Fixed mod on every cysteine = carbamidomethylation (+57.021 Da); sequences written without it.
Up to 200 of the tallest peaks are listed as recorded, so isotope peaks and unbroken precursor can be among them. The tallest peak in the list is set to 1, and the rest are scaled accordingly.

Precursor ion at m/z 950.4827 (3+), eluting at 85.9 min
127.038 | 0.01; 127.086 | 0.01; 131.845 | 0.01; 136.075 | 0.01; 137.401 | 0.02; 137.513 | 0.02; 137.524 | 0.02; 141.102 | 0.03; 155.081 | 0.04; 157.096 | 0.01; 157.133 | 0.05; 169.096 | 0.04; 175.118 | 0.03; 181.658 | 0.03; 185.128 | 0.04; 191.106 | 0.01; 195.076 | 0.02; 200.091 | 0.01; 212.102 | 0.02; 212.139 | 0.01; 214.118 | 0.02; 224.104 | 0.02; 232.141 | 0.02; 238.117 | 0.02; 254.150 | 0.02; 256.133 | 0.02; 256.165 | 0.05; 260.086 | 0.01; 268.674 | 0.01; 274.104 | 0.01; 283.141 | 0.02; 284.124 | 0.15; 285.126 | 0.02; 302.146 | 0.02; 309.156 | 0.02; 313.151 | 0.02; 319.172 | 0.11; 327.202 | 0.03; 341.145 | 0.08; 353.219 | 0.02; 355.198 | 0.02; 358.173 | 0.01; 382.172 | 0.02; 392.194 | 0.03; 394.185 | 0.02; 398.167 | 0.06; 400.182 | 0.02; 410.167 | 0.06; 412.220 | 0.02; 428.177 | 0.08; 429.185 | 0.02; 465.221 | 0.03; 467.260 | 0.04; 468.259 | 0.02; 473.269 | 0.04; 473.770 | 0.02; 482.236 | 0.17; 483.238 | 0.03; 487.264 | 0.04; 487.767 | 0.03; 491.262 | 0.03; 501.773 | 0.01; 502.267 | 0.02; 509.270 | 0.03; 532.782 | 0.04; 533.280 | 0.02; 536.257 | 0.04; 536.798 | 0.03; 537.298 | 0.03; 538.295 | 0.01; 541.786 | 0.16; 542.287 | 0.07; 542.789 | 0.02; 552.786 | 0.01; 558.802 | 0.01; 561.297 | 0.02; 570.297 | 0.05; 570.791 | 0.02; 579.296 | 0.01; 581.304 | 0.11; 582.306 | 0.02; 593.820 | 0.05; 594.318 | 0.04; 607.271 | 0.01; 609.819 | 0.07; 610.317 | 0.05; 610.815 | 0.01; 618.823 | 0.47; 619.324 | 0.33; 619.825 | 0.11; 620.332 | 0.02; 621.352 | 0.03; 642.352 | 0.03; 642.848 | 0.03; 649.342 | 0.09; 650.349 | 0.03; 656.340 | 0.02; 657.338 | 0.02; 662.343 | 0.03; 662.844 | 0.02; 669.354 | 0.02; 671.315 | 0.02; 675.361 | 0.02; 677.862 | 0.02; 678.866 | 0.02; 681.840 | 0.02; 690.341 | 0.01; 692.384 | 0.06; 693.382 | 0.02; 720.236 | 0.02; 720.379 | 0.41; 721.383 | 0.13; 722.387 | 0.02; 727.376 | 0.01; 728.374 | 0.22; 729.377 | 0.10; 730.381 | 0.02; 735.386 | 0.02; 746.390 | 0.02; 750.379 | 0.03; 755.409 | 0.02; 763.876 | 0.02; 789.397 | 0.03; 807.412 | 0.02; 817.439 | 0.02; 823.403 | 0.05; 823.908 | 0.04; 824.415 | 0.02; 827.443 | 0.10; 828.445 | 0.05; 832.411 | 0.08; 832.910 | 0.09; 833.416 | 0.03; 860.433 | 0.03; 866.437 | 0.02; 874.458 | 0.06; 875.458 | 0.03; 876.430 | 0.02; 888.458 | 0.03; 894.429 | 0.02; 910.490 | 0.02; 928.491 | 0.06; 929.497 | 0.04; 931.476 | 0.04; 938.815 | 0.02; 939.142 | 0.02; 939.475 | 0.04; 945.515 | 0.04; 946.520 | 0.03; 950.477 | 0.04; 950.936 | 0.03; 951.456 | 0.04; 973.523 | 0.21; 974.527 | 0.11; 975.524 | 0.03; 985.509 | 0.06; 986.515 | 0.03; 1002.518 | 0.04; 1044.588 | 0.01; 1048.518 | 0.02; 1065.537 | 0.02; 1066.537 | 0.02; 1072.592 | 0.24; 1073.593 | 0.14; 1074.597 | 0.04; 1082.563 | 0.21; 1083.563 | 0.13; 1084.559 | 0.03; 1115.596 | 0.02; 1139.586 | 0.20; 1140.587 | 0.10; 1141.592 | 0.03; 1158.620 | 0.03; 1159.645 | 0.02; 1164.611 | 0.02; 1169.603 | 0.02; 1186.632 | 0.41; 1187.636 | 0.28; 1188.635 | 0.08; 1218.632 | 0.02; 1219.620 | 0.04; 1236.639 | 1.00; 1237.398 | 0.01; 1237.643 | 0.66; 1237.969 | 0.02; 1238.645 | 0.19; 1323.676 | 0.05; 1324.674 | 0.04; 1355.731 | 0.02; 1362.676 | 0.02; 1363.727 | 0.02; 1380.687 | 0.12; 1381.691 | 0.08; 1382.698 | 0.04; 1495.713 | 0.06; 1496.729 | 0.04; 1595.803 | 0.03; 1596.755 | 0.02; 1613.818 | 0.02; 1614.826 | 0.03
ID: ALAAGQHAPGVVNPADGSPGPGTVFVYSGR
P(correct): 0.99
Chemical formula: C126H193N37O39
Matched intensity: 85%
Backbone bonds with an ion: 26 of 29
Protein match: Phenolphthiocerol/phthiocerol polyketide synthase subunit A (ppsA, P9WQE7)
Protein's organism: Mycobacterium tuberculosis
Measured neutral mass: 2848.426 Da
Stretches of unproven order: A1-L2, G5-H7
Matched peaks: int. PG-CO 127.086; imm(Y) 136.075; int. AP-CO 141.102; int. PG 155.081; int. GV 157.096; a2+ 157.133; int. AP 169.096; y1+ 175.118; b2+ 185.128; int. NP 212.102; int. VN 214.118; y2+ 232.141; int. PGV 254.150; b3+ 256.165; int. DGS 260.086; int. NPA 283.141; int. PAD 284.124; int. PAD 13C 285.126; y3-NH3+ 302.146; int. PGPG 309.156; int. GPGT 313.151; y3+ 319.172; b4+ 327.202; int. PADG 341.145; int. PGVV 353.219; int. PGTV 355.198; int. AGQH 394.185; int. NPAD 398.167; int. PADGS 428.177; int. PADGS 13C 429.185; int. PGVVN 467.260; int. PGVVN 13C 468.259; y4+ 482.236; y4+ 13C 483.238; b11++ 487.264; b11++ 13C 487.767; int. PGTVF 502.267; int. PGPGTV 509.270; y10-H2O++ 532.782; y10-H2O++ 13C 533.280; b12++ 536.798; y10++ 541.786; y10++ 13C 542.287; y10++ 13C2 542.789; y11-H2O++ 561.297; y11++ 570.297; y5+ 581.304; y5+ 13C 582.306; b13++ 593.820; b13++ 13C 594.318; y12-H2O++ 609.819; y12-H2O++ 13C 610.317; y12-H2O++ 13C2 610.815; y12++ 618.823; y12++ 13C 619.324; y12++ 13C2 619.825; y12++ 13C3 620.332; b14++ 642.352; b14++ 13C 642.848; b7+ 649.342; b7+ 13C 650.349; y13++ 662.343; y13++ 13C 662.844; b15-NH3++ 669.354; b15++ 677.862; y14-H2O++ 681.840; a8+ 692.384; a8+ 13C 693.382; b8+ 720.379; b8+ 13C 721.383; b8+ 13C2 722.387; y6+ 728.374; y6+ 13C 729.377; y6+ 13C2 730.381; b16++ 735.386; b18++ 807.412; b9+ 817.439; y17-H2O++ 823.403; y17-H2O++ 13C 823.908; y17-H2O++ 13C2 824.415; y7+ 827.443; y7+ 13C 828.445; y17++ 832.411; y17++ 13C 832.910; y17++ 13C2 833.416; b10+ 874.458; b10+ 13C 875.458; y8-H2O+ 910.490; y8+ 928.491; y8+ 13C 929.497; precursor+++ 950.477; b11+ 973.523; b11+ 13C 974.527; b11+ 13C2 975.524; y9+ 985.509; y9+ 13C 986.515; y22++ 1065.537; b12+ 1072.592; b12+ 13C 1073.593; b12+ 13C2 1074.597; y10+ 1082.563; y10+ 13C 1083.563; y10+ 13C2 1084.559; y11+ 1139.586; y11+ 13C 1140.587; y11+ 13C2 1141.592; b13+ 1186.632; b13+ 13C 1187.636; b13+ 13C2 1188.635; y12-H2O+ 1218.632; y12-NH3+ 1219.620; y12+ 1236.639; y12+ 13C 1237.643; y12+ 13C2 1238.645; y13+ 1323.676; y13+ 13C 1324.674; y14-H2O+ 1362.676; y14+ 1380.687; y14+ 13C 1381.691; y14+ 13C2 1382.698; y15+ 1495.713; b18-H2O+ 1595.803; b18+ 1613.818; b18+ 13C 1614.826

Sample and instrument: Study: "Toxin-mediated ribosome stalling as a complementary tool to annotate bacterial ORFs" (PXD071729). The sample material stems from Mycobacterium tuberculosis H37Rv. The proteins were cleaved with trypsin. Instrument: Orbitrap Eclipse.